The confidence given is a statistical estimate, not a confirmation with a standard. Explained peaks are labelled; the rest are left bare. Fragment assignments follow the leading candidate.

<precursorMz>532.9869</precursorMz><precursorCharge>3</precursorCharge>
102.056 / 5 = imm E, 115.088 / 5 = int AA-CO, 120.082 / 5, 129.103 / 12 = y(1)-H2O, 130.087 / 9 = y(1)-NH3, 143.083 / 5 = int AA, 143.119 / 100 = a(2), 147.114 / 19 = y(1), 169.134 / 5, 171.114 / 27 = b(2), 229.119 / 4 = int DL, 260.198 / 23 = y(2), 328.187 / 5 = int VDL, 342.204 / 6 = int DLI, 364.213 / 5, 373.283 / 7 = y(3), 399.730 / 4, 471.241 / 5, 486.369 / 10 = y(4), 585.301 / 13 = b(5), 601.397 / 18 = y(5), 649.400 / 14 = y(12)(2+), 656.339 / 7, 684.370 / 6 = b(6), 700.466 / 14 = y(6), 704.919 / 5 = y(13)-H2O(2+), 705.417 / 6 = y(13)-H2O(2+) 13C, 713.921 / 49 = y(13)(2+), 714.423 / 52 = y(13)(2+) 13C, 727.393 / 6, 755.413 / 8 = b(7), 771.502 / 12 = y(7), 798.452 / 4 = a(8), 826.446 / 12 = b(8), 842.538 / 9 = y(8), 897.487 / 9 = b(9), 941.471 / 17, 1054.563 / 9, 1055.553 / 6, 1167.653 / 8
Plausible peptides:
  GLEERVAAAVDLIIK 0.99
Modified residues: none
Explained intensity: 86%
Backbone bonds with an ion: 12 of 14
Protein match: Fatty acid synthase (FASN, P49327)
Protein's organism: Homo sapiens
Order not shown by the fragments: G1-L2, E4-R5

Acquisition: Origin (species): Homo sapiens. Enzyme used for proteolysis: trypsin. Fragmentation used: HCD.